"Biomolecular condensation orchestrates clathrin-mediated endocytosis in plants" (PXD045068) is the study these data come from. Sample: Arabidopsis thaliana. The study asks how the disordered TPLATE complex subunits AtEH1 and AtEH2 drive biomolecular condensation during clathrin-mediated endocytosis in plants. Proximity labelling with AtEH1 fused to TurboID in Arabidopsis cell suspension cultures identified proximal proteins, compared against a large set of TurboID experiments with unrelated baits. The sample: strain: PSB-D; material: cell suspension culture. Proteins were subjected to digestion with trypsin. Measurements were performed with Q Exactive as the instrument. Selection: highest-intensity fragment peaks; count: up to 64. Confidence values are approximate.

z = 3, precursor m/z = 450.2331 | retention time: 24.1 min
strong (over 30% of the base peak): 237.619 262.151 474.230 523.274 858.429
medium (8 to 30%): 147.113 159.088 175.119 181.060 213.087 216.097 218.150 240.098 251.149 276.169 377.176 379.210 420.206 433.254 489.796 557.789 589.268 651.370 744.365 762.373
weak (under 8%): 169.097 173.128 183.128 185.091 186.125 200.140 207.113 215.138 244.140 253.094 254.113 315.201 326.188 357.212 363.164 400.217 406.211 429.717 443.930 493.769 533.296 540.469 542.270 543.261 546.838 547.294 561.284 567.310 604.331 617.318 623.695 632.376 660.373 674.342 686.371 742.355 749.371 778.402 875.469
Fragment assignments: 175.119 y(1); 185.091 internal PS; 213.087 internal PD; 216.097 b(2); 237.619 y(4)++; 244.140 y(2)-H2O; 262.151 y(2); 276.169 internal FK; 363.164 b(3); 377.176 y(3); 400.217 internal KPSS; 429.717 y(8)++; 474.230 y(4); 493.769 y(9)++; 674.342 y(6); 744.365 b(7)-H2O; 762.373 b(7); 858.429 y(8); 875.469 b(8)
What it could be:
1) SQFKPSSLPDSR 99%
Monoisotopic mass: 1347.6783 Da
Mass error: -0.6 ppm
Matched intensity: 58%
Bond coverage: 9 of 11
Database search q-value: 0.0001
Observed mass: 1347.677 Da